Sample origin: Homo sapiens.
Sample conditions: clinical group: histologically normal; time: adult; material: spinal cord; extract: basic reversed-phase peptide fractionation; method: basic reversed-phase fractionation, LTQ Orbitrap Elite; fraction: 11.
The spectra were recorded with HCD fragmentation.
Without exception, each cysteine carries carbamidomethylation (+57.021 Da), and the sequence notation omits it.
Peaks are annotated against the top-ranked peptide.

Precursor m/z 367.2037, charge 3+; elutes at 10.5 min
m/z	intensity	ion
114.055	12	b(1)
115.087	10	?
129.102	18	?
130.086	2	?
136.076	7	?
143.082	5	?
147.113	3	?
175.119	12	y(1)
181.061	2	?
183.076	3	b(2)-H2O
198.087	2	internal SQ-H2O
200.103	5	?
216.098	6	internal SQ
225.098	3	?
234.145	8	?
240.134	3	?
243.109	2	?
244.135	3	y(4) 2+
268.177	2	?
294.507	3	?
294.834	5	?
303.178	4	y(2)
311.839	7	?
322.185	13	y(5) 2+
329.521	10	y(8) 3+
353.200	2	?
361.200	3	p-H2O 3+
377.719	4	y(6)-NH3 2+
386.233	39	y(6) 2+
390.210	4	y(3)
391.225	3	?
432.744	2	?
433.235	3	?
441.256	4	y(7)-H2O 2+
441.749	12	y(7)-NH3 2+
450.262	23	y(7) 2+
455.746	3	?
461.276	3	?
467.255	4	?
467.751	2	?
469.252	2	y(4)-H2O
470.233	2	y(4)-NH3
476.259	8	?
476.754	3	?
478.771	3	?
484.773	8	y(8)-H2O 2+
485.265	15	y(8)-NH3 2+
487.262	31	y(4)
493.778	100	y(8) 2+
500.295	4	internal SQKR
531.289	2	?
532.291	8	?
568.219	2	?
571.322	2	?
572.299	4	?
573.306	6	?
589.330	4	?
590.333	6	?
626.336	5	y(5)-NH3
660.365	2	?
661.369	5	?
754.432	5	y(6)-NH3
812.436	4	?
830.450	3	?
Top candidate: (+42.01)-ASQKRPSQR (firm, 99%)
Modifications: acetylation on the N-terminus
Share of listed intensity explained: 66%
Backbone bonds with an ion: 8 of 8
Species: Homo sapiens
Neutral mass: 1098.589 Da
Residues whose order the peaks leave open: none